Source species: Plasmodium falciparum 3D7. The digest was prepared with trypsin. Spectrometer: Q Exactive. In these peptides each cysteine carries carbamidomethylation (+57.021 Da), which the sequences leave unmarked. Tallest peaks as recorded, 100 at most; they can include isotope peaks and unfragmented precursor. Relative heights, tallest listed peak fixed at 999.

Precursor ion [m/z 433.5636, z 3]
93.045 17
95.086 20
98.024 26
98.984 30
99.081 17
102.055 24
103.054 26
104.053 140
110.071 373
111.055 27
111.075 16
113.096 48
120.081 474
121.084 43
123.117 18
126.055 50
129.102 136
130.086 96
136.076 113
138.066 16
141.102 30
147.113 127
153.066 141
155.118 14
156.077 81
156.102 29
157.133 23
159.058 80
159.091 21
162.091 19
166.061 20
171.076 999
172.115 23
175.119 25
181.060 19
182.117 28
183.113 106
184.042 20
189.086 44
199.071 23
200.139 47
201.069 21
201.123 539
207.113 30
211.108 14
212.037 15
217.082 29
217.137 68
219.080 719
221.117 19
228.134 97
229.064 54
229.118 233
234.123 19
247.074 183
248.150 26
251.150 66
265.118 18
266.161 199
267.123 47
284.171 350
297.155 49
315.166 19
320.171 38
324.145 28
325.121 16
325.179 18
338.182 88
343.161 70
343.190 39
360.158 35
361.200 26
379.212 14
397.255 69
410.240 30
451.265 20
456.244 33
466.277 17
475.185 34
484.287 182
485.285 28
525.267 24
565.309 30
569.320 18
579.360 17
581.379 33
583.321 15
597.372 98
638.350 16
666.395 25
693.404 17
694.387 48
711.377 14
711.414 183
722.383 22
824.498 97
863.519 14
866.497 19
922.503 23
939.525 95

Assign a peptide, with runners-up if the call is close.
#1 DMIDINLSIHK, 99%

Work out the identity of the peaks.
y(1) at 147.11, y(2) at 284.17, y(3) at 397.26, y(4) at 484.29, y(5) at 597.37, y(6) at 711.41, y(7) at 824.50, y(8) at 939.53, b(2) at 247.07, b(3) at 360.16, b(4) at 475.19, y(1)-H2O at 129.10, y(1)-NH3 at 130.09, y(2)-H2O at 266.16, y(4)-H2O at 466.28, y(5)-H2O at 579.36, y(6)-H2O at 693.40, y(6)-NH3 at 694.39, y(8)-NH3 at 922.50, y(10)-H2O++ at 583.32, b(2)-H2O at 229.06, a(2) at 219.08, int(NLS-H2O) at 297.16, int(NLS) at 315.17, int(SIH-H2O) at 320.17, int(SIH) at 338.18, int(DIN) at 343.16, int(LSIH) at 451.27, int(IDIN) at 456.24, imm. M at 104.05, imm. H at 110.07, imm. H 13C at 111.08

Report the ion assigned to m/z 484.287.
Peak m/z 484.287 -> y(4): the last 4 residues (SIHK), charge 1+.

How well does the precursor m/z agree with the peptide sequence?
Calc. m/z 433.5640, error -0.8 ppm.

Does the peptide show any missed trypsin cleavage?
Missed sites: 0.

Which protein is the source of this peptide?
High molecular weight rhoptry protein 2 (RhopH2, C0H571), residues 885 to 895.